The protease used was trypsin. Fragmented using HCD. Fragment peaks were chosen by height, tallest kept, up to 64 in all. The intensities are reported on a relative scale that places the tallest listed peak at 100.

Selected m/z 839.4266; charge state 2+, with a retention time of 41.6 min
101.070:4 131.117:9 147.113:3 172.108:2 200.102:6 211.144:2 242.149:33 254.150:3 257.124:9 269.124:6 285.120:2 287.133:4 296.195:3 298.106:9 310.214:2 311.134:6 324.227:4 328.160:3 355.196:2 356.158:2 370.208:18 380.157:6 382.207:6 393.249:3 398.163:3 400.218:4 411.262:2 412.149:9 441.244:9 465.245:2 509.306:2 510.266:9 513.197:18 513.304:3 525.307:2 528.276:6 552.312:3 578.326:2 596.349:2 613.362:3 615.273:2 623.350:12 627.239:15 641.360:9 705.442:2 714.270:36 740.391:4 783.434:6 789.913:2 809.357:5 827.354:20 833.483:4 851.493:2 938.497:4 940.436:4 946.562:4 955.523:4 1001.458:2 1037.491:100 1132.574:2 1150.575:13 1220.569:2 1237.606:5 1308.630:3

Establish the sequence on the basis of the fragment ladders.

The precursor ion (m/z 839.4266, charge 2+) has a neutral mass of 1676.839 Da.

y ladder (C-terminus first), start = water + proton (19.018):
y1 147.113: +128.095 = K
y2 298.106: +150.993 = C(+47.98)
y3 412.149: +114.043 = N
y4 513.197: +101.048 = T
y5 627.239: +114.042 = N
y6 714.270: +87.031 = S
y7 827.354: +113.084 = L/I
y8 940.436: +113.082 = L/I
y9 1037.491: +97.055 = P
y10 1150.575: +113.084 = L/I
y11 1237.606: +87.031 = S
Last y ion to MH+: 440.24 = residues not identified by this step

b ions in order from the N-terminus, measured from a proton (1.007):
b2 242.149: +241.142 = a gap consistent with L/I + Q
b3 370.208: +128.059 = Q
b4 441.244: +71.036 = A
b5 528.276: +87.032 = S
b6 641.360: +113.084 = L/I
b8 851.493: +210.133 = a gap consistent with L/I + P

Reading, N- to C-terminus: <241.142>QASLPLLSNTNC(+47.98)K (unresolved stretches are given as masses). Mass does not tell L from I, so L stands for either.

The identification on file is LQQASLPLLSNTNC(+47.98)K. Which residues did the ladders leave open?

241.142 Da is LQ, whose residues add up to 241.143.
Peptide mass: 1676.840 Da (calculated).

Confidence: 90%
Interpreted peaks:
| m/z | ion |
|---|---|
| 147.113 | y1 |
| 298.106 | y2 |
| 412.149 | y3 |
| 513.197 | y4 |
| 627.239 | y5 |
| 714.270 | y6 |
| 827.354 | y7 |
| 940.436 | y8 |
| 1037.491 | y9 |
| 1150.575 | y10 |
| 1237.606 | y11 |
| 242.149 | b2 |
| 370.208 | b3 |
| 441.244 | b4 |
| 528.276 | b5 |
| 641.360 | b6 |
| 851.493 | b8 |
| 1220.569 | y11-NH3 |
| 510.266 | b5-H2O |
| 623.350 | b6-H2O |
| 833.483 | b8-H2O |
| 946.562 | b9-H2O |
| 613.362 | a6 |
| 172.108 | int(QA-CO) |
| 200.102 | int(QA) |
| 211.144 | int(LP) |
| 257.124 | int(QQ) |
| 269.124 | int(QAS-H2O) |
| 287.133 | int(QAS) |
| 324.227 | int(LPL) |
| 328.160 | int(QQA) |
| 400.218 | int(QASL) |
| 411.262 | int(SLPL) |
| 101.070 | Q immonium |